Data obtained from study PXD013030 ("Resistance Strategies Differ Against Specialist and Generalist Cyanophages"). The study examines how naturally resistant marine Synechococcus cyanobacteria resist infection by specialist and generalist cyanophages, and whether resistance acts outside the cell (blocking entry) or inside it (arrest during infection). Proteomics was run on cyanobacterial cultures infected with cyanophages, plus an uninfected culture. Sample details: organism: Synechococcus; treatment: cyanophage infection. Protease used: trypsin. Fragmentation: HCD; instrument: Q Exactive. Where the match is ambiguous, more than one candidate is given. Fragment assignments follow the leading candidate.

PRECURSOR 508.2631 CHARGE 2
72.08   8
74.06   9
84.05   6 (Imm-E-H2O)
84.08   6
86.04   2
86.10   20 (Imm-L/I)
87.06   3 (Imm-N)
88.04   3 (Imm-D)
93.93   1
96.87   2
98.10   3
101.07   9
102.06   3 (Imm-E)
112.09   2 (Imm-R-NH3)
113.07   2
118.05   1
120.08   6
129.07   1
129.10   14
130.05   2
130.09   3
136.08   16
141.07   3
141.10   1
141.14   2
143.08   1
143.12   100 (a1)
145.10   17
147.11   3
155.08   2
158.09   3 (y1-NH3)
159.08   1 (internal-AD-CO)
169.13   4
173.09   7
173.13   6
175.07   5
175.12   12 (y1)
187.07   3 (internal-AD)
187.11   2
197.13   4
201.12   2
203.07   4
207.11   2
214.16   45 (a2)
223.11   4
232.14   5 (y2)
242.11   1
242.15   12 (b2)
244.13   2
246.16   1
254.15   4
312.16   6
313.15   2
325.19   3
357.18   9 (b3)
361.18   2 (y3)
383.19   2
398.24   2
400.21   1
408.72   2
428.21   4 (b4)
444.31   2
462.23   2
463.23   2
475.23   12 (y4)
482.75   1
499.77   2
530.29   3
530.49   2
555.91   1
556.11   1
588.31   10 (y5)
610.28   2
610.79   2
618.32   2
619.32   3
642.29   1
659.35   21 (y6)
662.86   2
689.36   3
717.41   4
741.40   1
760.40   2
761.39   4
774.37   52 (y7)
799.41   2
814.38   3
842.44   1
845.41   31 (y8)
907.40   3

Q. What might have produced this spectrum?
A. (+57.02)-LADAINEGR
Confidence in the match: 85%

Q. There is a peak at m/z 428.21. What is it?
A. m/z 428.21, ion b4, the first 4 residues (LADA), charge 1+.

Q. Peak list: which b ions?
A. b2, b3 and b4.

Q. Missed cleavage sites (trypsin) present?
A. Missed cleavages: none.